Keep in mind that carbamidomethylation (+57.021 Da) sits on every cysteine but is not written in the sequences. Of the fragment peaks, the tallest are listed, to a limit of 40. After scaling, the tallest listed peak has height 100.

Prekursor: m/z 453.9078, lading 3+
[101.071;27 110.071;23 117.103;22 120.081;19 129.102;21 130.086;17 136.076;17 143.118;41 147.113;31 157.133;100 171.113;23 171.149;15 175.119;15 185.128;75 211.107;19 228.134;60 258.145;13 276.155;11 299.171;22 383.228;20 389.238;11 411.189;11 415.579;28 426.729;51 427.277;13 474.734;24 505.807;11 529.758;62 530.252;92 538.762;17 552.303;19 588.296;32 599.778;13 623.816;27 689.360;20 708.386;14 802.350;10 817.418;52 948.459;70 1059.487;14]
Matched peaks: 147.113 (y(1)), 276.155 (y(2)), 389.238 (y(3)), 552.303 (y(4)), 689.360 (y(5)), 817.418 (y(7)), 948.459 (y(8)), 474.734 (y(8)(2+)), 538.762 (y(9)(2+)), 588.296 (y(10)(2+)), 623.816 (y(11)(2+)), 185.128 (b(2)), 129.102 (y(1)-18), 130.086 (y(1)-17), 258.145 (y(2)-18), 1059.487 (y(9)-17), 529.758 (y(9)-18(2+)), 530.252 (y(9)-17(2+)), 157.133 (a(2)), 143.118 (AV-28 internal), 171.113 (AV internal), 228.134 (VQ internal), 299.171 (AVQ internal), 101.071 (Q immonium), 110.071 (H immonium), 136.076 (Y immonium)
Sequences that fit:
#1 LAVQMGAHYLEK (confidence 0.99)
Molecular formula: C61H98N16O17S; Mass error: -0.1 ppm; Cleavages seen: 10 of 11; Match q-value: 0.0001; Protein match: Alanine dehydrogenase (sll1682, P72775)

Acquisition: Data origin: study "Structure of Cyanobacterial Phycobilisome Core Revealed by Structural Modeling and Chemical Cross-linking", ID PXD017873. The sample originates from Synechocystis sp. PCC 6803 substr. GT-S. The study aims to model the structure of the cyanobacterial phycobilisome core and its coupling to the photosystems. Isolated phycobilisome core preparations were cross-linked with an isotope-coded cross-linker, and the cross-links were identified by mass spectrometry. The cross-link restraints were combined with homology modeling. The digesting enzyme was trypsin. The data come from Q Exactive HF.